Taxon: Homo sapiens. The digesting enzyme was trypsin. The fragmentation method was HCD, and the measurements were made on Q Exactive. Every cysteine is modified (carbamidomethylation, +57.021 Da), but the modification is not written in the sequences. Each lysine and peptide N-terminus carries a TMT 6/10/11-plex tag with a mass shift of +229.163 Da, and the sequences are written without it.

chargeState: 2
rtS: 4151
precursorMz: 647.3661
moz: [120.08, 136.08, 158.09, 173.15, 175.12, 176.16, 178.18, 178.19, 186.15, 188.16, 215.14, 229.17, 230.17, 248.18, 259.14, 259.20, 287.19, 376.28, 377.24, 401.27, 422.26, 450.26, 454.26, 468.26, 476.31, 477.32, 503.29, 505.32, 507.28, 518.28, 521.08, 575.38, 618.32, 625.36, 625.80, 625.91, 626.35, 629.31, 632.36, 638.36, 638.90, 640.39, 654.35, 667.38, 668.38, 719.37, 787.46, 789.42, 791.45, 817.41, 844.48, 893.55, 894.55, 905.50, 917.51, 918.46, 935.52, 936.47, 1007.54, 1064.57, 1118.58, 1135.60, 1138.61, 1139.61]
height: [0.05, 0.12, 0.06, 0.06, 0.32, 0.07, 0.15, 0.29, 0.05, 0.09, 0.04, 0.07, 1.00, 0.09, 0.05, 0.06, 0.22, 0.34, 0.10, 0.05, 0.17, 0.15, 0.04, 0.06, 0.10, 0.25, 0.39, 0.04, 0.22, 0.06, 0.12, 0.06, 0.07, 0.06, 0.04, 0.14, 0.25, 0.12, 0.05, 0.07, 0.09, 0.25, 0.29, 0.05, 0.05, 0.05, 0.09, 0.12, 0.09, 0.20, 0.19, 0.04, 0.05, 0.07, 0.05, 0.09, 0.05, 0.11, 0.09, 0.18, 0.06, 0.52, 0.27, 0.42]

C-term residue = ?
The residue is lysine (K).

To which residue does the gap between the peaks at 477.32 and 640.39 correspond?
A residue mass of 163.06, that of tyrosine (Y), matches the observed gap of 163.07.

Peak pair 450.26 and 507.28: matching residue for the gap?
Peak-to-peak difference 57.02; matches glycine (G), residue mass 57.02.

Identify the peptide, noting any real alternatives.
GYGFYTK
Match confidence: secure

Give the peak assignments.
120.08 imm F, 136.08 imm Y, 230.17 tag ion, 259.20 a_1, 287.19 b_1, 376.28 y_1, 422.26 a_2, 450.26 b_2, 477.32 y_2, 507.28 b_3, 626.35 a_4, 638.36 prec-H2O 2+, 640.39 y_3, 654.35 b_4, 787.46 y_4, 789.42 a_5, 817.41 b_5, 844.48 y_5, 918.46 b_6, 1007.54 y_6

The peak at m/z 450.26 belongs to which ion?
Ion: b_2. m/z: 450.26. Corresponds to the first 2 residues (GY), charge 1+.